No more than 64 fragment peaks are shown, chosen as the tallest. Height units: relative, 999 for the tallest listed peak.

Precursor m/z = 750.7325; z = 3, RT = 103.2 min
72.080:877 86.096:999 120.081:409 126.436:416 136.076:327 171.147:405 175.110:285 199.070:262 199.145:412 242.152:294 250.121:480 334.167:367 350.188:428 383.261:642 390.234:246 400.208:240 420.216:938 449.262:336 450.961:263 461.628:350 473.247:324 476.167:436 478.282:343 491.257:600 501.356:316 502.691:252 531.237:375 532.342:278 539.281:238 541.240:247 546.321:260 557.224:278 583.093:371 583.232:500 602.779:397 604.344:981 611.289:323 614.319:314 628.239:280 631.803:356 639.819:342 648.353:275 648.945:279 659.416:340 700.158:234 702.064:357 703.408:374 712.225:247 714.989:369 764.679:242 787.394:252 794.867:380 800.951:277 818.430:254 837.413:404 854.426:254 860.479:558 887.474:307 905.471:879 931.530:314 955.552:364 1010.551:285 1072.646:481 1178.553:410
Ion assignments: y4 420.216, y5 +A 491.257, y6 +L 604.344, y7 +V 703.408, y8 +D 818.430, y9 +S 905.471, y12 +GSE 1178.553, b2 +VV 199.145, b4 +LA 383.261, b5 +Y 546.321, b6 +L 659.416, b8 +NS 860.479, b10 +LV 1072.646, y5-H2O 473.247, y9-H2O 887.474, y16-H2O²⁺ 787.394, b9-H2O 955.552, a2 171.147, imm V 72.080, imm L/I 86.096, imm Y 136.076
Peptide call: VVLAYLNSLVGSESDVLASASR
Match probability: 90%
Next best: none found
Theoretical neutral mass: 2249.1903 Da; Precursor error: -6.5 ppm; Matched intensity: 44%; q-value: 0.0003; Source protein: Protein disulfide-isomerase (L484_007658, W9RV77); Location: 223-244; Precursor neutral mass: 2249.176 Da; Order not shown by the fragments: L3-A4, N7-S8, L9-V10, G11-E13, S19-R22

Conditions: The specimen is from Morus alba. The protein sample was treated with trypsin for digestion. Acquisition details: instrument 6550 iFunnel Q-TOF LC/MS, fragmentation CID.